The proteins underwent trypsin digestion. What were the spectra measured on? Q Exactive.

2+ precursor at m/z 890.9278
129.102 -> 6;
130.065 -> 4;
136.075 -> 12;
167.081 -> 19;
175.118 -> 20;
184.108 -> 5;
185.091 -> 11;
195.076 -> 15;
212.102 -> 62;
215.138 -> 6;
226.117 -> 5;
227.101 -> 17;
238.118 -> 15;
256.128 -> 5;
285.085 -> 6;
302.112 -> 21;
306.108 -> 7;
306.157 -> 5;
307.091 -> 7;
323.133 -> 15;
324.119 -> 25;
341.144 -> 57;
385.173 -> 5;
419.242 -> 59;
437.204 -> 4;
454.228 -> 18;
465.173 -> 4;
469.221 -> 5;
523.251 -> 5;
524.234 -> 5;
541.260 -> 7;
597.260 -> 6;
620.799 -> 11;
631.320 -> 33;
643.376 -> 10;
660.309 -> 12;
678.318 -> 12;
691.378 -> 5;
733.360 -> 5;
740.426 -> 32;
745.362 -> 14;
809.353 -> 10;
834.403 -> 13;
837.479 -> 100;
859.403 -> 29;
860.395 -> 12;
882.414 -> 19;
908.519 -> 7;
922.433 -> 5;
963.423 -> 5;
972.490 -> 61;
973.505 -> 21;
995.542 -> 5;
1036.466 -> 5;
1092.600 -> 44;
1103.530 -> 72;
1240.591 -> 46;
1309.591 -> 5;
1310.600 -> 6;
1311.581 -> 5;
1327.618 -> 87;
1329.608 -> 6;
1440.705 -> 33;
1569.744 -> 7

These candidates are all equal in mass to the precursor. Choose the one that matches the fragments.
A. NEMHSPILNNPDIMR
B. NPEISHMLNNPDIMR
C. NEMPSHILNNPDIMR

Choose B, NPEISHMLNNPDIMR.

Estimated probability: 0.99
Fragment annotation: 1327.618 is y11; 1103.530 is y9; 212.102 is b2; 972.490 is y8; 419.242 is y3; 341.144 is b3; 1240.591 is y10; 1440.705 is y12; 631.320 is y5; 859.403 is y7; 324.119 is b3-NH3; 175.118 is y1; 882.414 is p-NH3++; 454.228 is b4; 227.101 is internal PE; 195.076 is b2-NH3; 323.133 is b3-H2O; 745.362 is y6; 660.309 is b6-H2O; 678.318 is b6; 620.799 is y10++; 809.353 is b7; 541.260 is b5; 1569.744 is y13; 1310.600 is y11-NH3; 469.221 is internal ISHM; 922.433 is b8; 306.157 is y2; 523.251 is b5-H2O; 184.108 is a2; 524.234 is b5-NH3; 437.204 is b4-NH3